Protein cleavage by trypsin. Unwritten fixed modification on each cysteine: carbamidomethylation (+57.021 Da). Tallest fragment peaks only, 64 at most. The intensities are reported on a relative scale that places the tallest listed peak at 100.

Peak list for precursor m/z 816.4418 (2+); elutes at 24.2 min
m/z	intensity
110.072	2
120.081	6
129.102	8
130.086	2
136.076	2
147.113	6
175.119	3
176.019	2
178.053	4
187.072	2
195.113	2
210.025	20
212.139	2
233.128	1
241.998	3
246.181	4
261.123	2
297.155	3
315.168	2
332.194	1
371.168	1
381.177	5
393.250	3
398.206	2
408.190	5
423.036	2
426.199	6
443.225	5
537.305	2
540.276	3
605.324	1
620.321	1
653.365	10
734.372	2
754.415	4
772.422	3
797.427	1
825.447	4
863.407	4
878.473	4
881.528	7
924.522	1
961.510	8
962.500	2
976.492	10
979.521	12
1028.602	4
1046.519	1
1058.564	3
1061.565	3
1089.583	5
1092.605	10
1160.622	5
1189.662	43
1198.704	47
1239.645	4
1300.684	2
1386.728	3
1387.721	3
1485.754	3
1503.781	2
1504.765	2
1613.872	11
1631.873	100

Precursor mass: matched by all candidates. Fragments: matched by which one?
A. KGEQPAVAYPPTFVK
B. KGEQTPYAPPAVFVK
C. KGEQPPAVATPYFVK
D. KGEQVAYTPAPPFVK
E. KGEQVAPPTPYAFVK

Answer C: KGEQPPAVATPYFVK.

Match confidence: 99%
Peaks accounted for: 120.081 [imm F], 129.102 [y1-H2O], 130.086 [y1-NH3], 136.076 [imm Y], 147.113 [y1], 246.181 [y2], 297.155 [b3-H2O], 315.168 [b3], 393.250 [y3], 408.190 [int(PYF)], 426.199 [b4-NH3], 443.225 [b4], 537.305 [int(PPAVAT)], 540.276 [b5], 620.321 [b12²⁺], 653.365 [y5], 754.415 [y6], 825.447 [y7], 878.473 [b9], 924.522 [y8], 961.510 [b10-H2O], 962.500 [b10-NH3], 979.521 [b10], 1058.564 [b11-H2O], 1092.605 [y10], 1189.662 [y11], 1239.645 [b12], 1300.684 [y12-NH3], 1485.754 [b14], 1503.781 [y14], 1631.873 [precursor]